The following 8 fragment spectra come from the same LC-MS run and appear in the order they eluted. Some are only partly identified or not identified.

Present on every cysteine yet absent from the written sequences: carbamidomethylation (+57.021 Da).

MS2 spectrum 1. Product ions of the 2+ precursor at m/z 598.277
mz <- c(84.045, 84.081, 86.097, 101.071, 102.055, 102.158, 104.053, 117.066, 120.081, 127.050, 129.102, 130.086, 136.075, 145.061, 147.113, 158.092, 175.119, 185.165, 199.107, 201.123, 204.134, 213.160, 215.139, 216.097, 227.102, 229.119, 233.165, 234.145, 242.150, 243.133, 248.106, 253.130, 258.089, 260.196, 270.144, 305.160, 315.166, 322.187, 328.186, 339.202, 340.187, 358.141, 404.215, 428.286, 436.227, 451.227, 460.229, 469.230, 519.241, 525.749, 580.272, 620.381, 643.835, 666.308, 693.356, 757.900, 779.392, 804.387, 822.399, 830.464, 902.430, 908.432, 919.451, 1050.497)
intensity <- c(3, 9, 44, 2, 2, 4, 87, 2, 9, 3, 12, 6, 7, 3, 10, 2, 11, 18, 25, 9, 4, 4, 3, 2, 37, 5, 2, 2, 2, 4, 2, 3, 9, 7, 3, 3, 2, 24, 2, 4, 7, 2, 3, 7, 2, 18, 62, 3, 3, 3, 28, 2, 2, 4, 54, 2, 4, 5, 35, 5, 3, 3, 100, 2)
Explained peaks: {"175.12": "y1", "322.19": "y2", "451.23": "y3", "580.27": "y4", "693.36": "y5", "822.40": "y6", "919.45": "y7", "460.23": "y7++", "1050.50": "y8", "525.75": "y8++", "145.06": "b2", "158.09": "y1-NH3", "305.16": "y2-NH3", "804.39": "y6-H2O", "902.43": "y7-NH3", "127.05": "b2-H2O", "258.09": "b3-H2O", "117.07": "a2", "248.11": "a3", "199.11": "internal PE-CO", "215.14": "internal EI-CO", "227.10": "internal PE", "243.13": "internal EI", "340.19": "internal PEI", "358.14": "internal MPE", "469.23": "internal PEIE", "519.24": "internal IEEF", "84.05": "imm E-H2O", "86.10": "imm L/I", "102.06": "imm E", "104.05": "imm M", "120.08": "imm F"}
Interpretation: GSMPEIEEFR isolated at M+1
Match confidence: 99%
Other candidates: none close
Mods: none | Formula: C51H79N13O18S | Monoisotopic mass: 1193.5387 Da | Species: Segatella baroniae | Measured neutral mass: 1194.539 Da (M+1 peak) | Residues whose order the peaks leave open: G1-S2

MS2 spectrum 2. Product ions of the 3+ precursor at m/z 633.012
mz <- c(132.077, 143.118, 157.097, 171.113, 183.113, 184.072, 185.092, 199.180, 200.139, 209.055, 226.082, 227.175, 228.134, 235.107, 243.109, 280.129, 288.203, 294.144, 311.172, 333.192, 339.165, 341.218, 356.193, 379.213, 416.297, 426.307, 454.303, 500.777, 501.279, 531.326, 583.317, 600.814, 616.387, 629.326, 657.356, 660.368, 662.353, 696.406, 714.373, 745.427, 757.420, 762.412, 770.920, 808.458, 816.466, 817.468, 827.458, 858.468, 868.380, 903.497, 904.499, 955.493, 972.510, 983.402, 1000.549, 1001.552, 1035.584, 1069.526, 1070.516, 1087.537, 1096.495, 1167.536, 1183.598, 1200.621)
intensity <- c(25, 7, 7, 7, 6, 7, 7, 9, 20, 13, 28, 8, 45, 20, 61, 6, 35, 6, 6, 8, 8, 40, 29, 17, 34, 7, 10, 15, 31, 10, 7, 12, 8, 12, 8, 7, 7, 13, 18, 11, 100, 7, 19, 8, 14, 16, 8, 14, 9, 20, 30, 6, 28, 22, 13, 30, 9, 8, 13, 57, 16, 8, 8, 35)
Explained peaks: {"416.30": "y3", "531.33": "y4", "660.37": "y5", "757.42": "y6", "379.21": "y6++", "858.47": "y7", "972.51": "y8", "1087.54": "y9", "1200.62": "y10", "600.81": "y10++", "657.36": "y11++", "714.37": "y12++", "770.92": "y13++", "827.46": "y14++", "243.11": "b2", "356.19": "b3", "583.32": "b5", "696.41": "b6", "200.14": "y3-NH3++", "955.49": "y8-NH3", "1069.53": "y9-H2O", "1070.52": "y9-NH3", "1183.60": "y10-NH3", "762.41": "y13-NH3++", "226.08": "b2-NH3", "339.17": "b3-NH3", "199.18": "internal IL-CO", "227.18": "internal IL", "228.13": "internal LN", "341.22": "internal ILN", "454.30": "internal ILNI"}
Interpretation: NQILNIIDNTPEDLRK isolated at M+1
Match confidence: 99%
Other candidates: none close
Mods: none | Formula: C81H138N24O28 | Monoisotopic mass: 1895.0112 Da | Species: Segatella baroniae | Measured neutral mass: 1896.014 Da (M+1 peak) | Residues whose order the peaks leave open: N1-Q2, L14-K16

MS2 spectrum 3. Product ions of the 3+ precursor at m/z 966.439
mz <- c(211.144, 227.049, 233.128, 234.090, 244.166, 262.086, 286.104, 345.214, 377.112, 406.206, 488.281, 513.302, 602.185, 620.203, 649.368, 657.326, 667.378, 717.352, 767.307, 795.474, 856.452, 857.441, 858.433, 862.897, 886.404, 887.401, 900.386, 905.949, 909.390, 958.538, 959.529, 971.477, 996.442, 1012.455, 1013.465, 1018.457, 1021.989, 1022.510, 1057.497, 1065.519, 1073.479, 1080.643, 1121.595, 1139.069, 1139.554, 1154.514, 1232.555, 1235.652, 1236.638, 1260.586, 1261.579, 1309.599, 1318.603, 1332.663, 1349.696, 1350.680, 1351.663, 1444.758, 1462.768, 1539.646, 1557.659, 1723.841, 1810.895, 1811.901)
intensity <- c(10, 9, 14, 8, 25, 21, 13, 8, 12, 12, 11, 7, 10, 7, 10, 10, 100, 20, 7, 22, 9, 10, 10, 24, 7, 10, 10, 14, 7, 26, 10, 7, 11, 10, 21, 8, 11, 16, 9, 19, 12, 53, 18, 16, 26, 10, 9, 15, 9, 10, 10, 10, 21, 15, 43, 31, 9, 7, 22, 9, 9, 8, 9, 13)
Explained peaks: {"244.17": "y2", "345.21": "y3", "513.30": "y5", "667.38": "y7", "795.47": "y8", "958.54": "y9", "1121.60": "y10", "1235.65": "y11", "1349.70": "y12", "1462.77": "y13", "1810.90": "y16", "905.95": "y16++", "971.48": "y17++", "1021.99": "y18++", "1065.52": "y19++", "1139.07": "y20++", "1260.59": "y23++", "262.09": "b2", "377.11": "b3", "620.20": "b6", "649.37": "y7-H2O", "1332.66": "y12-NH3", "1444.76": "y13-H2O", "1309.60": "y24-NH3++", "602.19": "b6-H2O", "234.09": "a2", "1811.90": "y16 isotope"}
Interpretation: TCDGGEFSTMSNFINNYYKPGPATPK isolated at M+1
Match confidence: 99%
Other candidates: none close
Mods: only the fixed ones | Formula: C127H186N32O42S2 | Monoisotopic mass: 2895.2844 Da | Species: Segatella baroniae | Measured neutral mass: 2896.295 Da (M+1 peak) | Residues whose order the peaks leave open: T1-C2, G4-E6, S11-F13, P20-G21, P22-A23, P25-K26

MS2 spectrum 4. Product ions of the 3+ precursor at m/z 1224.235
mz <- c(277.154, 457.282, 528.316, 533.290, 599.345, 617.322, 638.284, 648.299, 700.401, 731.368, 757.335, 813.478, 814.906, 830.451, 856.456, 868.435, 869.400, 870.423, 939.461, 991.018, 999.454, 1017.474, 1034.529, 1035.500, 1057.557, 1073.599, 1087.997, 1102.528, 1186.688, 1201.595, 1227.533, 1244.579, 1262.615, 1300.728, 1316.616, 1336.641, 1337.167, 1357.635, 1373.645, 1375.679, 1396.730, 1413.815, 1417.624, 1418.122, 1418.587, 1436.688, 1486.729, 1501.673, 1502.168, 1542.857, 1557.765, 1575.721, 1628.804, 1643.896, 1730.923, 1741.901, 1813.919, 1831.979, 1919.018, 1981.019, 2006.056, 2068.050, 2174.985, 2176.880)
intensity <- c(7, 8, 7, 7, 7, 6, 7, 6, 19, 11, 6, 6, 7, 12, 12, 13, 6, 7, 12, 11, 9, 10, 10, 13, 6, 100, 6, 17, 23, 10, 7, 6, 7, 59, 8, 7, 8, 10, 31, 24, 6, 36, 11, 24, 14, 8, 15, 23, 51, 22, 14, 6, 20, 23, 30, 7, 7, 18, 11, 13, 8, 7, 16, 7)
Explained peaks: {"617.32": "y5", "731.37": "y6", "868.44": "y7", "939.46": "y8", "1102.53": "y9", "1201.60": "y10", "1316.62": "y11", "1373.65": "y12", "1486.73": "y13", "1557.77": "y14", "1628.80": "y15", "814.91": "y15++", "1741.90": "y16", "1981.02": "y19", "991.02": "y19++", "2068.05": "y20", "1034.53": "y20++", "1336.64": "y25++", "277.15": "b2"}
Interpretation: YLENYDAQDDQM[+15.9949]VSPAAIAALGDVYAHNNQLDK isolated at M+2
Match confidence: 75%
Other candidates: YLENYDAQ[+0.9840]DDQM[+15.9949]VSPAAIAALGDVYAHNNQLDK isolated at M+1 15%
The 1 Da shift has two readings: isotope or deamidation.
Species: Segatella baroniae | Measured neutral mass: 3669.683 Da (M+2 peak)

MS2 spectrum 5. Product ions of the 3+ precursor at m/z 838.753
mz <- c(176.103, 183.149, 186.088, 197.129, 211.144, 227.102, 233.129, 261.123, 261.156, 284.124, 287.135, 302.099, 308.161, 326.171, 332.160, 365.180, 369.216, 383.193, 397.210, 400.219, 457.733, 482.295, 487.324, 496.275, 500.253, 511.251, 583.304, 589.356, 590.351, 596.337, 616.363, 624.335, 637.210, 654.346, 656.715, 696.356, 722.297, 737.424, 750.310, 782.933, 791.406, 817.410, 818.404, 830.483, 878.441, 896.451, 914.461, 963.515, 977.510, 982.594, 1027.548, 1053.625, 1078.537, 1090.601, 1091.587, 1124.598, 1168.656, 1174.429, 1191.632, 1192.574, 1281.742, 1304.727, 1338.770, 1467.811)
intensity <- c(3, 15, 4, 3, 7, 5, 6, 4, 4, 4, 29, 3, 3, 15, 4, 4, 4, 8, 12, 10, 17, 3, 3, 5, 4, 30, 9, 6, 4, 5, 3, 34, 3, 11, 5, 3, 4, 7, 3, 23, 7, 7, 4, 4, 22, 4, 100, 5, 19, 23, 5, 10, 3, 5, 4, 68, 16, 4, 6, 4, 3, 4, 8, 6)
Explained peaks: {"397.21": "y3", "496.28": "y4", "583.30": "y5", "654.35": "y6", "817.41": "y7", "914.46": "y8", "457.73": "y8++", "1027.55": "y9", "1124.60": "y10", "400.22": "b4", "896.45": "y8-H2O", "326.17": "b3-NH3", "383.19": "b4-NH3", "511.25": "b5-NH3", "624.34": "b6-NH3", "737.42": "b7-NH3", "183.15": "internal PI-CO", "186.09": "internal GQ", "211.14": "internal PI", "233.13": "internal YP-CO", "261.12": "internal YP", "287.14": "internal TGQ", "302.10": "internal DGE", "332.16": "internal PYA"}
Interpretation: QITGQILDGEDGYPIPYASVSYK
Match confidence: 90%
Other candidates: none close
Mods: none | Formula: C114H172N26O38 | Monoisotopic mass: 2513.2326 Da | Species: Segatella baroniae | Measured neutral mass: 2513.237 Da | Residues whose order the peaks leave open: Q1-G4, Q5-Y13, S21-K23

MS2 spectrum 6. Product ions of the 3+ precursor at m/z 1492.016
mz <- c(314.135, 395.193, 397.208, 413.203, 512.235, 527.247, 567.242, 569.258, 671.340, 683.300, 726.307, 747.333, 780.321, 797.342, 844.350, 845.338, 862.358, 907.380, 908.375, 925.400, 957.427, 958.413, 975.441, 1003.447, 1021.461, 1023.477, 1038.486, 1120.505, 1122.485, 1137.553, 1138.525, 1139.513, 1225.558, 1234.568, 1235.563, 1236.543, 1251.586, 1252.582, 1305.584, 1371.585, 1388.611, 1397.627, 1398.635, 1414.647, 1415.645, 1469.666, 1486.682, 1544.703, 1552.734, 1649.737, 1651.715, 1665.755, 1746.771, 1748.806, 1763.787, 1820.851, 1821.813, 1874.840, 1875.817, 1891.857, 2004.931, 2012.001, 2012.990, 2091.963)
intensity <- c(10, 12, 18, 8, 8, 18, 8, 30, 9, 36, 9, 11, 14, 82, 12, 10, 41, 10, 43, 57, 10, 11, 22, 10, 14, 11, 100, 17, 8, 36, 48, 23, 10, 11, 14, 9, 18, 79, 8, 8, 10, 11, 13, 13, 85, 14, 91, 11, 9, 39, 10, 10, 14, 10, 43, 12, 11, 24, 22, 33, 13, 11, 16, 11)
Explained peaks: {"397.21": "y3", "512.24": "y4", "569.26": "y5", "683.30": "y6", "797.34": "y7", "925.40": "y8", "1038.49": "y9", "1137.55": "y10", "1252.58": "y11", "1415.65": "y12", "1486.68": "y13", "1649.74": "y14", "1763.79": "y15", "1891.86": "y16", "2004.93": "y17", "2091.96": "y18", "1023.48": "b9", "1251.59": "b11", "1414.65": "b12", "1820.85": "b16", "780.32": "y7-NH3", "908.38": "y8-NH3", "1021.46": "y9-NH3", "1235.56": "y11-NH3", "1469.67": "y13-NH3", "1746.77": "y15-NH3", "671.34": "b6-H2O", "1120.51": "b10-H2O", "1234.57": "b11-NH3", "1397.63": "b12-NH3", "314.14": "internal PES", "413.20": "internal PESV", "527.25": "internal IYSY", "1398.64": "b12-NH3 isotope"}
Interpretation: YIPESVNGYDIYSYGVSNSSANSIQNYAYDVLQNNGDYSK isolated at M+2
Match confidence: 80%
Other candidates: YIPESVNGYDIYSYGVSNSSAN[+0.9840]SIQNYAYDVLQNNGDYSK isolated at M+1 10%; YIPESVNGYDIYSYGVSN[+0.9840]SSANSIQNYAYDVLQNNGDYSK isolated at M+1 10%
The 1 Da shift has two readings: isotope or deamidation.
Species: Segatella baroniae | Measured neutral mass: 4473.026 Da (M+2 peak)

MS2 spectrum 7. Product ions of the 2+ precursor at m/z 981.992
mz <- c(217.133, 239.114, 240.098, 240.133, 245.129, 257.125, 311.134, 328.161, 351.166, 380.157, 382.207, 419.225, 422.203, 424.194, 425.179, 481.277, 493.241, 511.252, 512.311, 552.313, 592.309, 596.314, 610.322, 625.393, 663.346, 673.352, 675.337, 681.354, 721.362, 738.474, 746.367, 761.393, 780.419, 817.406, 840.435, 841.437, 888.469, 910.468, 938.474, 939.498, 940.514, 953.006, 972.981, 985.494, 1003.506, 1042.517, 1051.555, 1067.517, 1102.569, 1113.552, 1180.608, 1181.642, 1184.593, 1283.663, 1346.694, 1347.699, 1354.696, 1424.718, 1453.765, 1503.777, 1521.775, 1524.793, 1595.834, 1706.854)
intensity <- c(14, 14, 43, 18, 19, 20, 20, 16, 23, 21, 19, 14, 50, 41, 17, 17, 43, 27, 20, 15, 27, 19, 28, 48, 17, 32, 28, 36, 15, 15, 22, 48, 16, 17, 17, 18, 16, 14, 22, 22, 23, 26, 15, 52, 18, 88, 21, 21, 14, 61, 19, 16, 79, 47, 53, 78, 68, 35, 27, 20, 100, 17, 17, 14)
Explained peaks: {"721.36": "y6", "1067.52": "y10", "1180.61": "y11", "1424.72": "y13", "1521.78": "y14", "761.39": "y14++", "1706.85": "y16", "257.13": "b2", "328.16": "b3", "1503.78": "y14-H2O", "239.11": "b2-H2O", "240.10": "b2-NH3", "311.13": "b3-NH3", "424.19": "b4-H2O", "425.18": "b4-NH3", "817.41": "b16-NH3++", "972.98": "precursor-H2O++"}
Interpretation: QQANPPFLSATSHIGTFF
Match confidence: 90%
Other candidates: none close
Mods: none | Formula: C91H131N23O26 | Monoisotopic mass: 1961.9636 Da | Species: Segatella baroniae | Measured neutral mass: 1961.969 Da | Residues whose order the peaks leave open: P6-F7, S9-S12, H13-F18

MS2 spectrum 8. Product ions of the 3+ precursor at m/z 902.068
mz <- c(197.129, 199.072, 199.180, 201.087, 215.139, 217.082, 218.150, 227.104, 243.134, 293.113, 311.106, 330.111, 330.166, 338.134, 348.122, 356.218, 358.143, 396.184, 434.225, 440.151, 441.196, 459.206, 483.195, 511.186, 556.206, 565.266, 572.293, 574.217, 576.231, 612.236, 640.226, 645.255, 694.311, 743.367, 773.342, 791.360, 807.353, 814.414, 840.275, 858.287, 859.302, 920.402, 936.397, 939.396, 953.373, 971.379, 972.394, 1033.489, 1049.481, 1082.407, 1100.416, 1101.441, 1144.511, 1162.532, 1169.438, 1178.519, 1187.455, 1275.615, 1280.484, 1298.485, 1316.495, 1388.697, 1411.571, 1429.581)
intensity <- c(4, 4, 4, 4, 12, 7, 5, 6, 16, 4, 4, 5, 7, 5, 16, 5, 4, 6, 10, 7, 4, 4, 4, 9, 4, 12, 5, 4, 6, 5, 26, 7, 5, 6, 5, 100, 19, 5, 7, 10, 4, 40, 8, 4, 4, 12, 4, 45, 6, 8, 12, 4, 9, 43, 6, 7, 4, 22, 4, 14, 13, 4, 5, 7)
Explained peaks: {"218.15": "y2", "434.23": "y4", "565.27": "y5", "694.31": "y6", "791.36": "y7", "396.18": "y7++", "920.40": "y8", "1033.49": "y9", "1162.53": "y10", "1275.62": "y11", "1388.70": "y12", "201.09": "b2", "348.12": "b3", "511.19": "b4", "640.23": "b5", "971.38": "b7", "1100.42": "b8", "1187.46": "b9", "1316.50": "b10", "1429.58": "b11", "330.17": "y3-NH3", "773.34": "y7-H2O", "1144.51": "y10-H2O", "330.11": "b3-H2O", "576.23": "b5-CH4SO", "953.37": "b7-H2O", "1082.41": "b8-H2O", "1169.44": "b9-H2O", "1298.49": "b10-H2O", "1411.57": "b11-H2O", "612.24": "a5", "199.07": "internal ES-H2O", "215.14": "internal LE-CO", "217.08": "internal ES", "227.10": "internal EP", "243.13": "internal LE", "293.11": "internal YE", "311.11": "internal M[+15.9949]Y", "356.22": "internal ELL", "358.14": "internal PEM", "440.15": "internal EM[+15.9949]Y", "459.21": "internal LESE", "574.22": "internal PEMSE", "645.26": "internal PEMSEA"}
Interpretation: AEM[+15.9949]YEW[+31.9898]LESELLEIEPEMSEAK
Match confidence: 90%
Other candidates: none close
Mods: oxidation on M3 and dioxidation on W6 | Formula: C117H178N24O45S2 | Monoisotopic mass: 2703.1819 Da | Species: Segatella baroniae | Measured neutral mass: 2703.182 Da | Residues whose order the peaks leave open: A1-E2, W6-L7, S19-E20, A21-K22

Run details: The sample comes from Segatella baroniae B14. Conditions of this sample: strain: B14; material: cells; medium: M2-B. Proteins were subjected to digestion with trypsin. Tandem mass spectra were obtained on Q Exactive HF by means of HCD fragmentation.